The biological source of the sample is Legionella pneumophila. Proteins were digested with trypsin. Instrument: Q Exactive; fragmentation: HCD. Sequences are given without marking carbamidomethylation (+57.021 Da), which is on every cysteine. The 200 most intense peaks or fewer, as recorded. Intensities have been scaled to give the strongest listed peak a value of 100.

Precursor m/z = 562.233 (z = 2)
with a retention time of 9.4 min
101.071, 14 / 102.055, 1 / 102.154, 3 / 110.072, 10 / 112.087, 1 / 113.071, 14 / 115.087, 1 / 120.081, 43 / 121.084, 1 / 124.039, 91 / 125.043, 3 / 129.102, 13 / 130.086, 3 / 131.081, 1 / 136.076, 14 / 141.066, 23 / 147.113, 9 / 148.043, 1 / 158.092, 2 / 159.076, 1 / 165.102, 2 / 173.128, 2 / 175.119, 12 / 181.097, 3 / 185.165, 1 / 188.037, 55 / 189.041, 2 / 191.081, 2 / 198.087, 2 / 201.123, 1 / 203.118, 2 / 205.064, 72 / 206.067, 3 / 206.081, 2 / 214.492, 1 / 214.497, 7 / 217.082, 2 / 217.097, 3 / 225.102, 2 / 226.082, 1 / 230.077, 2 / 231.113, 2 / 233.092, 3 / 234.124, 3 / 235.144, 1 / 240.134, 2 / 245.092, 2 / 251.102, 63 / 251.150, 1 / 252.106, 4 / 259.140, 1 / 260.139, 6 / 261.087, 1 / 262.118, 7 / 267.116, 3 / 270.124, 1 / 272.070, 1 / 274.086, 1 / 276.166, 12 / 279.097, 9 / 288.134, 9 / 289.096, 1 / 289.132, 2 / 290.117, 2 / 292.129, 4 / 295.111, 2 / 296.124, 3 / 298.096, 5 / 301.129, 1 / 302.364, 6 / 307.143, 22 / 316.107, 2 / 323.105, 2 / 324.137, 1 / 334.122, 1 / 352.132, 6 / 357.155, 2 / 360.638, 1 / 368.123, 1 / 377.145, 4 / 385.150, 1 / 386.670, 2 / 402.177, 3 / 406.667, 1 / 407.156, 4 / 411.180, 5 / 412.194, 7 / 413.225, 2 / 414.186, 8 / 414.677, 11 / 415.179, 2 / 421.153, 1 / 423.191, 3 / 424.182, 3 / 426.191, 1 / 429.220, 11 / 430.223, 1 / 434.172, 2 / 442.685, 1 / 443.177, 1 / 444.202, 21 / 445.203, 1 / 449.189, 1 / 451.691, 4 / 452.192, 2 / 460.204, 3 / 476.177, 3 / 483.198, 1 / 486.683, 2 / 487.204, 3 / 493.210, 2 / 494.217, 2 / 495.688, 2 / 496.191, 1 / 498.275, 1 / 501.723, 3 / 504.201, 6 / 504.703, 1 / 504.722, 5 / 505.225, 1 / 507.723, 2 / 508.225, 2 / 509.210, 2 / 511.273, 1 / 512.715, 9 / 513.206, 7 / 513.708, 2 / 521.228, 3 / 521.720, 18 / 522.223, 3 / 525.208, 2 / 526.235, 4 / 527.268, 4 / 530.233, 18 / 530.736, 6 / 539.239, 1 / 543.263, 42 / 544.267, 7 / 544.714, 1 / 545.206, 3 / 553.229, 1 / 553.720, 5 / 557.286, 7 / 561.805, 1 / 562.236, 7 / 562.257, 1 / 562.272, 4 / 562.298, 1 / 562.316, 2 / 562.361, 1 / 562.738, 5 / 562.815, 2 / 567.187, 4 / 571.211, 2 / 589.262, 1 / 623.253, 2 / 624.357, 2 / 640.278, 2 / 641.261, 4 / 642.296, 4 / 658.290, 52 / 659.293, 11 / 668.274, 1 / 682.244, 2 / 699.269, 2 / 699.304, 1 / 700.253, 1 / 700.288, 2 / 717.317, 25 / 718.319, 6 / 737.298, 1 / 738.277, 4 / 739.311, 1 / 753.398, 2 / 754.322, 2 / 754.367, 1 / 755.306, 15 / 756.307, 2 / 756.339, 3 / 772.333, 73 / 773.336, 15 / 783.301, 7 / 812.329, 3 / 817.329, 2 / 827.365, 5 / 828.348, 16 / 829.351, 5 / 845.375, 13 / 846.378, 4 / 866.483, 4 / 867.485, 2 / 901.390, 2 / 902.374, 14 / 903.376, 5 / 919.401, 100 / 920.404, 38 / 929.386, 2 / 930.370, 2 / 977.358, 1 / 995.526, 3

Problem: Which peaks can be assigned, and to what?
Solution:
101.07,immonium Q
110.07,immonium H
129.10,y1-H2O
130.09,y1-NH3
136.08,immonium Y
147.11,y1
251.10,a2
252.11,a2 M+1
261.09,b2-H2O
279.10,b2
289.13,y2-H2O
290.12,y2-NH3
307.14,y2
402.18,internal QCI
407.16,b3
411.18,internal CIH
414.68,y6-NH3^2
415.18,y6-NH3^2 M+1
423.19,y6^2
426.19,y3-H2O
444.20,y3
445.20,y3 M+1
504.72,y7^2
505.23,y7^2 M+1
539.24,internal QCIH
553.23,prec-H2O^2
553.72,prec-NH3^2
557.29,y4
562.24,prec^2
567.19,b4
571.21,internal CIHC
700.29,y5-NH3
717.32,y5
718.32,y5 M+1
817.33,b6
828.35,y6-NH3
829.35,y6-NH3 M+1
845.38,y6
846.38,y6 M+1
977.36,b7

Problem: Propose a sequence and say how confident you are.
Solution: DYQCIHCK - 90%

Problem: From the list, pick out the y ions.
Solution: y1, y2, y3, y4, y5, y6 and y7.

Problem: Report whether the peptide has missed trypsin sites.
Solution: It has none.

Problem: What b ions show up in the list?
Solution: b2, b3, b4, b6 and b7.